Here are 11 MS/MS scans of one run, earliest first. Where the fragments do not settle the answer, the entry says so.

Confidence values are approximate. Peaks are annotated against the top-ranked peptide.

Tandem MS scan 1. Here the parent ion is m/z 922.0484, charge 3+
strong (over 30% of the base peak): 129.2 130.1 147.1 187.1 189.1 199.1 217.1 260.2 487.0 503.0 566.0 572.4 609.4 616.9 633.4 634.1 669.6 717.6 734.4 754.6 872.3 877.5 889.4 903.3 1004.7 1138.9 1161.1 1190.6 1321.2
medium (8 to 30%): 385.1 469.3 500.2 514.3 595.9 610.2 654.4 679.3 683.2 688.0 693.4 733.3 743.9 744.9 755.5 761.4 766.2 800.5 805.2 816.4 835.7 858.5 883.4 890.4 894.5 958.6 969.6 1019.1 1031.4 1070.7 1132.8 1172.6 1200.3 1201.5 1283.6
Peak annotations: 147.1 y(1)+ | 189.1 a(2)+ | 199.1 b(2)-H2O+ | 217.1 b(2)+ | 260.2 y(2)+ | 385.1 b(4)-H2O+ | 500.2 b(5)-H2O+ or y(4)-H2O+ | 503.0 y(8)++ | 595.9 y(10)++ | 633.4 y(5)+ | 733.3 b(7)+ | 761.4 y(6)+ | 835.7 b(22)+++ | 872.3 y(14)++ | 889.4 p-H3PO4+++ | 1004.7 y(8)+ | 1138.9 b(21)-H3PO4++ | 1172.6 y(10)-H2O+ or y(20)-NH3++ | 1190.6 y(10)+
Matches:
1) ESEGDSKTEGS(+79.97)EQEGENEKDEEIK at M+1 - 35%
2) ESEGDSKT(+79.97)EGSEQEGENEKDEEIK at M+1 - 25%
3) ESEGDS(+79.97)KTEGSEQEGENEKDEEIK at M+1 - 20%
4) ES(+79.97)EGDSKTEGSEQEGENEKDEEIK at M+1 - 15%
Measured neutral mass: 2763.123 Da (M+1 peak)

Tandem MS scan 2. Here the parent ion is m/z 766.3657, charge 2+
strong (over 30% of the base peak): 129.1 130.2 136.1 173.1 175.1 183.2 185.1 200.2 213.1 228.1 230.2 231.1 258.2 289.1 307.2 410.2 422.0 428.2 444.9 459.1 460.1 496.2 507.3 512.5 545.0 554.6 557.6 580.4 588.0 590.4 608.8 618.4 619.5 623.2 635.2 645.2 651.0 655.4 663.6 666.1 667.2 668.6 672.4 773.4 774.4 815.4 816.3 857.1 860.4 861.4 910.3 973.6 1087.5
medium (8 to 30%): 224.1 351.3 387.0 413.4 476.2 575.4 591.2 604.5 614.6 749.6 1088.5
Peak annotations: 175.1 y(1)+ | 213.1 b(2)-NH3+ | 230.2 b(2)+ | 289.1 a(3)+ | 387.0 y(7)++ | 459.1 y(4)+ | 645.2 y(6)+ | 672.4 b(6)+ | 773.4 y(7)+ | 860.4 y(8)+ | 973.6 y(9)+ | 1087.5 y(10)+ | 1088.5 y(10)+ isotope
Matches:
1) NN(+0.98)SQNLSQGEGNIR - 60%
2) N(+0.98)NSQNLSQGEGNIR - 40%
Measured neutral mass: 1530.717 Da

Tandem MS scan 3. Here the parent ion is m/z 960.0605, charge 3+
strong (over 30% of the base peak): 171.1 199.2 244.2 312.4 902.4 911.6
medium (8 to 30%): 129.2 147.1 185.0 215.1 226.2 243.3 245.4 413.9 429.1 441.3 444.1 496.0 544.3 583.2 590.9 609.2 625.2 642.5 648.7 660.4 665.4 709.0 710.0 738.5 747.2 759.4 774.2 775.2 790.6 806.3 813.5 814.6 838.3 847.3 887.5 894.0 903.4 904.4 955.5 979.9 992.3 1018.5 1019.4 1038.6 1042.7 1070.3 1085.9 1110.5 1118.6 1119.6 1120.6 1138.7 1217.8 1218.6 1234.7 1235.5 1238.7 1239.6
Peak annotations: 129.2 y(1)-H2O+ | 147.1 y(1)+ | 171.1 a(2)+ | 199.2 b(2)+ | 226.2 y(2)-H2O+ | 244.2 y(2)+ | 312.4 b(3)+ | 441.3 b(4)+ | 544.3 y(4)+ | 642.5 b(6)+ | 738.5 b(7)-H2O+ | 838.3 y(14)++ | 894.0 y(15)-H2O++ or y(23)+++ | 902.4 y(15)++ | 911.6 y(16)-H3PO4++ | 1110.5 b(20)++ | 1234.7 y(22)-H3PO4++
Matches:
1) VVIESNNSDDES(+79.97)M(+15.99)QDTNGTSNHYPK at M+1 - 40%
2) VVIESNNSDDESM(+15.99)QDT(+79.97)NGTSNHYPK at M+1 - 10%
Measured neutral mass: 2877.160 Da (M+1 peak)

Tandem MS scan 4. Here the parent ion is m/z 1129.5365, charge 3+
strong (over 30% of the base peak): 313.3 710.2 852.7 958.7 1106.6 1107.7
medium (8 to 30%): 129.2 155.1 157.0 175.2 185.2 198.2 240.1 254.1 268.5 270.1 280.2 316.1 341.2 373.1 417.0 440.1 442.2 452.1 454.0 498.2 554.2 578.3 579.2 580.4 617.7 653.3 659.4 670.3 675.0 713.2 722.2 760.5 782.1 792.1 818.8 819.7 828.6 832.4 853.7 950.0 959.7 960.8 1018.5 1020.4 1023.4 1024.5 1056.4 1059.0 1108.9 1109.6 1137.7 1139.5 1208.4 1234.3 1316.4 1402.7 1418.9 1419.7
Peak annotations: 157.0 y(1)-H2O+ | 175.2 y(1)+ | 270.1 a(3)+ | 280.2 b(3)-H2O+ | 440.1 y(3)+ | 554.2 y(4)+ | 653.3 y(5)+ | 710.2 y(12)++ | 722.2 b(7)-H2O+ | 760.5 y(13)++ | 782.1 y(6)+ | 852.7 y(15)++ | 958.7 y(17)++ | 1056.4 b(10)+ | 1106.6 y(9)+ | 1107.7 y(9)+ isotope | 1418.9 y(12)+ | 1419.7 y(12)+ isotope
Matches:
1) SLPS(+79.97)SSTTNTNSNVPDPSTPSKPNLEVNHQR at M+1 - 25%
2) S(+79.97)LPSSSTTNTNSNVPDPSTPSKPNLEVNHQR at M+1 - 25%
3) SLPSS(+79.97)STTNTNSNVPDPSTPSKPNLEVNHQR at M+1 - 15%
4) SLPSSS(+79.97)TTNTNSNVPDPSTPSKPNLEVNHQR at M+1 - 15%
Measured neutral mass: 3385.588 Da (M+1 peak)

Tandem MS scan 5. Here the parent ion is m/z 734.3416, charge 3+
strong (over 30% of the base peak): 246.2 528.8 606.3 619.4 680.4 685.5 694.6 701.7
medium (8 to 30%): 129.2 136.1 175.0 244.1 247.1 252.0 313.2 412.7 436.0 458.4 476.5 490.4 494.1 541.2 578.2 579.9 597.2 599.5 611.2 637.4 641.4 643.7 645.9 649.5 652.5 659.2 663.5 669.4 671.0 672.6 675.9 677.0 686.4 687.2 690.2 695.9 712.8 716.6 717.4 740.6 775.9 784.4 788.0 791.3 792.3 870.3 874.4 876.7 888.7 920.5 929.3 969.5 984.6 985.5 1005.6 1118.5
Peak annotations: 136.1 imm. Y | 175.0 y(1)+ | 244.1 b(2)+ | 246.2 y(2)+ | 606.3 y(10)++ | 659.2 a(5)+ | 685.5 b(12)-H3PO4++ | 701.7 p-H3PO4+++ | 791.3 b(7)-H3PO4+ | 792.3 b(7)-H3PO4+ isotope | 870.3 y(7)+ | 920.5 b(15)++ | 1118.5 b(10)-H3PO4+
Matches:
1) RSS(+79.97)YISDTLINHQM(+15.99)PDAR at M+1 - 35%
2) RSSYISDT(+79.97)LINHQM(+15.99)PDAR at M+1 - 25%
3) RSSYIS(+79.97)DTLINHQM(+15.99)PDAR at M+1 - 20%
4) RS(+79.97)SYISDTLINHQM(+15.99)PDAR at M+1 - 10%
Measured neutral mass: 2200.003 Da (M+1 peak)

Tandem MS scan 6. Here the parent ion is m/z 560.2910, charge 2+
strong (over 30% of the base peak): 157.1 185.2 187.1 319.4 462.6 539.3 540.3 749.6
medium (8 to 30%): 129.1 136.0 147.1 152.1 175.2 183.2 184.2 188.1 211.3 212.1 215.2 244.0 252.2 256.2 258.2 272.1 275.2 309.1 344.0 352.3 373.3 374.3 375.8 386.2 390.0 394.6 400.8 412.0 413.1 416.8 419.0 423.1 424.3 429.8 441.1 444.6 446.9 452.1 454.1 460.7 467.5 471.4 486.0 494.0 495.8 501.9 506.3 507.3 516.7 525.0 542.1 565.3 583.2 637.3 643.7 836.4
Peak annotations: 157.1 a(2)+ or y(1)-H2O+ | 175.2 y(1)+ | 185.2 b(2)+ | 258.2 y(2)-H2O+ | 272.1 b(3)+ | 319.4 y(5)++ | 373.3 y(3)+ | 539.3 y(5)-H3PO4+ | 637.3 y(5)+ | 749.6 y(7)-H3PO4+ | 836.4 y(8)-H3PO4+
Matches:
1) ALSPIPS(+79.97)PTR at M+1 - 85%
Formula: C46H80N13O17P
Share of listed intensity explained: 32%
Measured neutral mass: 1118.567 Da (M+1 peak)

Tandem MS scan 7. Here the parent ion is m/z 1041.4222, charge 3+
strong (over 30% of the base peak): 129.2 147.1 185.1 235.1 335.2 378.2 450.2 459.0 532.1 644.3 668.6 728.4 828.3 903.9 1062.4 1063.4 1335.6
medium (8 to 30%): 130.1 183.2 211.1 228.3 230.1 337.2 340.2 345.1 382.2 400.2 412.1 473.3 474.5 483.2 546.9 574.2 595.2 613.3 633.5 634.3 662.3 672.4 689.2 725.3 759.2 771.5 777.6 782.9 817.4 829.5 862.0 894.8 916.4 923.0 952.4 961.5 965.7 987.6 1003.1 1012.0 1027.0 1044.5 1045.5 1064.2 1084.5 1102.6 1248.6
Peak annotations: 129.2 y(1)-H2O+ | 147.1 y(1)+ | 211.1 b(2)-NH3+ | 335.2 y(3)+ | 382.2 b(4)-H2O+ | 400.2 b(4)+ | 450.2 y(4)+ | 483.2 y(8)++ | 595.2 y(5)-H2O+ | 613.3 y(5)+ | 725.3 b(7)+ | 782.9 y(14)++ | 828.3 y(7)+ | 894.8 b(16)++ or y(25)-H3PO4+++ | 952.4 y(17)-H2O++ | 961.5 y(17)++ | 1044.5 y(9)-H2O+ | 1045.5 y(9)-NH3+ | 1062.4 y(9)+ | 1063.4 y(9)+ isotope | 1248.6 y(11)+ | 1335.6 y(12)+
Matches:
1) LNN(+0.98)GS(+79.97)GTFDDVELDNDSGEPHTNYDGMK - 85%
Formula: C125H185N34O56PS
Error: +10.1 ppm
Share of listed intensity explained: 41%
Measured neutral mass: 3121.245 Da

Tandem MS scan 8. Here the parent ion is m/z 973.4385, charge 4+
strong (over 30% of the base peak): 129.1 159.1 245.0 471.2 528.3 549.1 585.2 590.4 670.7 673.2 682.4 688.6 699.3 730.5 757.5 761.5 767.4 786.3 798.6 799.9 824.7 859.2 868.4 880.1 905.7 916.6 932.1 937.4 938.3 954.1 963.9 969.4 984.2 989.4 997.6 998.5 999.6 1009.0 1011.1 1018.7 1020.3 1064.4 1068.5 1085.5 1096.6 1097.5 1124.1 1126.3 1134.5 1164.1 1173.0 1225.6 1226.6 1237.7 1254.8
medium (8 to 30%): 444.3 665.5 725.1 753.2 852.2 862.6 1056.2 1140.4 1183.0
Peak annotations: 129.1 a(1)+ or y(1)-H2O+ | 471.2 b(4)+ | 528.3 b(5)+ | 753.2 b(7)+ | 852.2 y(14)++ | 868.4 b(8)+ | 997.6 b(9)+ | 998.5 b(9)+ isotope | 1096.6 b(10)+ | 1183.0 y(20)++ | 1225.6 b(11)+
Matches:
1) RADQGPQDEVEATQMNDLTSAIS(+79.97)PSS(+79.97)RQAQELEK at M+1 - 30%
2) RADQGPQDEVEATQMNDLTSAIS(+79.97)PS(+79.97)SRQAQELEK at M+1 - 30%
3) RADQGPQDEVEATQMNDLTS(+79.97)AIS(+79.97)PSSRQAQELEK at M+1 - 10%
4) RADQGPQDEVEATQMNDLT(+79.97)SAIS(+79.97)PSSRQAQELEK at M+1 - 5%
Measured neutral mass: 3889.725 Da (M+1 peak)

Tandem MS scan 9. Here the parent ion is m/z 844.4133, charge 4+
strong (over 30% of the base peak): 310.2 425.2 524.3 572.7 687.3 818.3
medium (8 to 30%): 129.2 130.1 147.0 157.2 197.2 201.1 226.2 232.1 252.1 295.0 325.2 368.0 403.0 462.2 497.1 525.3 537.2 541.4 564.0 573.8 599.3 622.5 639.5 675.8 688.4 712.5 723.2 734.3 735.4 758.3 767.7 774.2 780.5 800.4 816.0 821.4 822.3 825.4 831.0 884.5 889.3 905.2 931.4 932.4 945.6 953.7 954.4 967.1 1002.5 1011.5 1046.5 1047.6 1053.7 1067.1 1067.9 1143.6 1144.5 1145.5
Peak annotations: 157.2 y(1)-H2O+ | 201.1 a(2)+ | 403.0 y(3)+ | 572.7 y(10)++ | 639.5 b(12)-H3PO4++ | 734.3 y(6)+ | 735.4 y(6)+ isotope | 780.5 b(14)++ | 821.4 y(7)+ | 822.3 y(7)+ isotope | 884.5 b(8)-H3PO4+ | 905.2 b(17)-H3PO4++ | 931.4 y(8)-H2O+ | 953.7 b(18)-H3PO4++ | 954.4 b(17)++ or a(8)+ | 1002.5 b(18)++ | 1046.5 y(9)+ | 1047.6 y(9)+ isotope | 1067.1 b(20)-H3PO4++ | 1143.6 y(10)+ | 1144.5 y(10)+ isotope
Matches:
1) DIFES(+79.97)PGRAPKPPSYPSPVQPPQSPSFNNR at M+1 - 80%
Measured neutral mass: 3373.624 Da (M+1 peak)

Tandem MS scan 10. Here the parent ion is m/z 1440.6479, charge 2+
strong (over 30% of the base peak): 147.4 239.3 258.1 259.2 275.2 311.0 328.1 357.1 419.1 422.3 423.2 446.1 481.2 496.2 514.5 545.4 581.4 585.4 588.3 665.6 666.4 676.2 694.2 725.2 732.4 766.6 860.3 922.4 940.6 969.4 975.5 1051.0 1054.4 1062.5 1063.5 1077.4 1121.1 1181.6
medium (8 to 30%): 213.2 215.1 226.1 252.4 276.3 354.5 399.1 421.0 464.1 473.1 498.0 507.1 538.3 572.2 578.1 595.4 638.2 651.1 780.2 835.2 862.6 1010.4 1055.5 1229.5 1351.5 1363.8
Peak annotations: 275.2 y(2)+ | 311.0 b(3)-H3PO4+ | 422.3 y(3)+ | 585.4 y(4)+ | 732.4 y(5)+ | 780.2 b(7)-H2O+ | 860.3 y(6)+ | 975.5 y(7)+ | 1062.5 y(8)+ | 1063.5 y(8)+ isotope | 1363.8 y(11)+
Matches:
1) LNT(+79.97)TSNSNLTSDSTTSLSDQFYFQK at M+1 - 20%
2) LNTTS(+79.97)NSNLTSDSTTSLSDQFYFQK at M+1 - 20%
3) LNTT(+79.97)SNSNLTSDSTTSLSDQFYFQK at M+1 - 15%
4) LNTTSNS(+79.97)NLTSDSTTSLSDQFYFQK at M+1 - 5%
Measured neutral mass: 2879.281 Da (M+1 peak)

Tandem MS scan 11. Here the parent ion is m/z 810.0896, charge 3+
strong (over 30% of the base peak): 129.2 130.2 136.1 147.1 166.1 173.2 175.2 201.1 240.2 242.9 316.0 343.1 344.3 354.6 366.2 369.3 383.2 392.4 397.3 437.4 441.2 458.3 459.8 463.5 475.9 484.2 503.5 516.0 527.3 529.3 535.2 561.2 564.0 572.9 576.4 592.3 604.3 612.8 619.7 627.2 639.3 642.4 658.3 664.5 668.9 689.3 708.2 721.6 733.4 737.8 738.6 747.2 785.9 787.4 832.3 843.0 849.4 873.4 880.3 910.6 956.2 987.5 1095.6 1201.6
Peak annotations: 173.2 a(2)+ | 175.2 y(1)+ | 201.1 b(2)+ | 459.8 b(8)++ | 639.3 y(5)+ | 708.2 b(6)+ | 738.6 y(6)+ | 910.6 y(8)+ | 987.5 y(18)++ | 1095.6 y(10)+
Matches:
1) SISS(+79.97)PRLPLSTLANTAVTESFR at M+1 - 55%
2) SIS(+79.97)SPRLPLSTLANTAVTESFR at M+1 - 15%
Measured neutral mass: 2427.247 Da (M+1 peak)

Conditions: In terms of species, the sample is from Saccharomyces cerevisiae. Proteins reduced/alkylated (TCEP, iodoacetamide), digested with LysC then trypsin, C18 desalted, phosphopeptides enriched with Ti(IV)-IMAC (flow-through kept for total protein); label-free LC-MS/MS on Orbitrap Fusion Lumos. The protease used was trypsin. Instrument = Orbitrap Fusion Lumos. Fragment tolerance: 0.5 m/z.